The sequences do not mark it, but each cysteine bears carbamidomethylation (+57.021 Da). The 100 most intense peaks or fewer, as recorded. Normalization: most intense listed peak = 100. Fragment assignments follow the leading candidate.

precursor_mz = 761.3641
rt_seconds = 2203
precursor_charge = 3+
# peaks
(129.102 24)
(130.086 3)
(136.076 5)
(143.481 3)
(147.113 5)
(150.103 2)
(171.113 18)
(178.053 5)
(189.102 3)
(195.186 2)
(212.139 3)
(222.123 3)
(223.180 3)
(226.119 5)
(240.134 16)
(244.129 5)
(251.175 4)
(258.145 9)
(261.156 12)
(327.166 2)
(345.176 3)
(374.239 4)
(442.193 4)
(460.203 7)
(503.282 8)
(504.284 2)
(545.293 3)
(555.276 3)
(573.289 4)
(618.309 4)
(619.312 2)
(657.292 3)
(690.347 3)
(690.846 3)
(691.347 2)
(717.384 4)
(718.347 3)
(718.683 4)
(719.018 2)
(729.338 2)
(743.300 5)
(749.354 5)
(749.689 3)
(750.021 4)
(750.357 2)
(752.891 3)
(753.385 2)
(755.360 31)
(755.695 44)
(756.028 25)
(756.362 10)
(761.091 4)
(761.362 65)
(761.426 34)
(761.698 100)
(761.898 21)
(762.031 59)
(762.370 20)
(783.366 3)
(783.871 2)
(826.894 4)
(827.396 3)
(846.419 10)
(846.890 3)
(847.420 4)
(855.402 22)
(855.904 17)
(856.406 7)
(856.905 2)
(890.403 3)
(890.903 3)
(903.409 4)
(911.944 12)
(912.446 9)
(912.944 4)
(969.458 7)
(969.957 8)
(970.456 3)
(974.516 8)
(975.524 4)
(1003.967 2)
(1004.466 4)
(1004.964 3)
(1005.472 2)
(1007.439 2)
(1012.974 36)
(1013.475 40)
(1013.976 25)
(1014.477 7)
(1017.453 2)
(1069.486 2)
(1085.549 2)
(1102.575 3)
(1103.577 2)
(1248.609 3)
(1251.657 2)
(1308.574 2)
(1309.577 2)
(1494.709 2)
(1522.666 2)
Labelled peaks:
mz,ion
147.113,y1 +K
261.156,y2 +N
374.239,y3 +I
503.282,y4 +E
618.309,y5 +D
717.384,y6 +V
846.419,y7 +E
974.516,y8 +K
1102.575,y9 +Q
690.347,y11 2+ +NY
1494.709,y12 +D
826.894,y14 2+ +SA
855.402,y15 2+ +G
911.944,y16 2+ +I
969.458,y17 2+ +D
1012.974,y18 2+ +S
718.347,y19 3+ +K
258.145,b2 +[Acetyl]-SK
345.176,b3 +S
460.203,b4 +D
573.289,b5 +I
903.409,b9
1017.453,b10 +N
1308.574,b12 +YQ
890.403,b16 2+
129.102,y1-H2O
130.086,y1-NH3
244.129,y2-NH3
1085.549,y9-NH3
1248.609,y10-NH3
846.890,y15-NH3 2+
1003.967,y18-H2O 2+
1004.466,y18-NH3 2+
240.134,b2-H2O
327.166,b3-H2O
442.193,b4-H2O
555.276,b5-H2O
545.293,a5
755.360,prec-H2O 3+
761.362,prec 3+
171.113,internal IG
136.076,imm Y
504.284,y4 M+1
619.312,y5 M+1
690.846,y11 2+ M+1
691.347,y11 2+ M+2
718.683,y19 3+ M+1
719.018,y19 3+ M+2
755.695,prec-H2O 3+ M+1
756.028,prec-H2O 3+ M+2
756.362,prec-H2O 3+ M+3
761.698,prec 3+ M+1
762.031,prec 3+ M+2
762.370,prec 3+ M+3
827.396,y14 2+ M+1
847.420,y7 M+1
855.904,y15 2+ M+1
856.406,y15 2+ M+2
856.905,y15 2+ M+3
890.903,b16 2+ M+1
912.446,y16 2+ M+1
912.944,y16 2+ M+2
969.957,y17 2+ M+1
970.456,y17 2+ M+2
975.524,y8 M+1
1004.964,y18-NH3 2+ M+1
1005.472,y18-NH3 2+ M+2
1013.475,y18 2+ M+1
1013.976,y18 2+ M+2
1014.477,y18 2+ M+3
1103.577,y9 M+1
1309.577,b12 M+1
Candidate peptides: {"[Acetyl]-SKSDIGSADNYQKEVDEINK": "highly likely"}
Monoisotopic mass: 2281.0710 Da | Mass error: -0.2 ppm | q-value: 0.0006 | Source protein: Mitotic chromosome and X-chromosome-associated protein mix-1 (mix-1, Q09591) | Location: 443-462 | Taxon: Caenorhabditis elegans

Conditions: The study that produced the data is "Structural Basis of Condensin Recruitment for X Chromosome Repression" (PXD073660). Sample species: Caenorhabditis elegans. Experimental condition: treatment: BS3 cross-linking; dose: 0.5 mM BS3; extract: in-gel trypsin digest of cross-linked bands. The protein sample was treated with trypsin for digestion. Tandem mass spectra were obtained on Orbitrap Ascend.